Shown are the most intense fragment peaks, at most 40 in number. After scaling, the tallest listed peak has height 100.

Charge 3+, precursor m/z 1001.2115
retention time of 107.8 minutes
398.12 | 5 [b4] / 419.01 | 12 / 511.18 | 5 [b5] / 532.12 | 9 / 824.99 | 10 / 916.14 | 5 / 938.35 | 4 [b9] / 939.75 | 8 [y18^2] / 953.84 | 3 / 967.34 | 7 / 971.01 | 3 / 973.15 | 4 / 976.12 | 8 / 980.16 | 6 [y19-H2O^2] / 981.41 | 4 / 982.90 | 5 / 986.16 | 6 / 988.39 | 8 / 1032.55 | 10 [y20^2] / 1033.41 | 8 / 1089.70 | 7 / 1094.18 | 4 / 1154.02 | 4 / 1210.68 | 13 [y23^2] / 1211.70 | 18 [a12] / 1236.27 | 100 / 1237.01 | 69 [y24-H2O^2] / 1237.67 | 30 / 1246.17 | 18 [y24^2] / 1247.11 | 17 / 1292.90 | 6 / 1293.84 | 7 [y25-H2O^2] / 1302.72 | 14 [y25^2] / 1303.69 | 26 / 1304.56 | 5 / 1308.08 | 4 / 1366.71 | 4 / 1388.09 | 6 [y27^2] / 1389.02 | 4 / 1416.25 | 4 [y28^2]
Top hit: (cam)-IGGILANELSVDEAALHAAVIAINEAIEK
Posterior probability: 40%

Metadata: Sample conditions: material: liver. The digesting enzyme was trypsin. Peptides were fragmented with CID. MS2 resolution: low (0.5 m/z tolerance).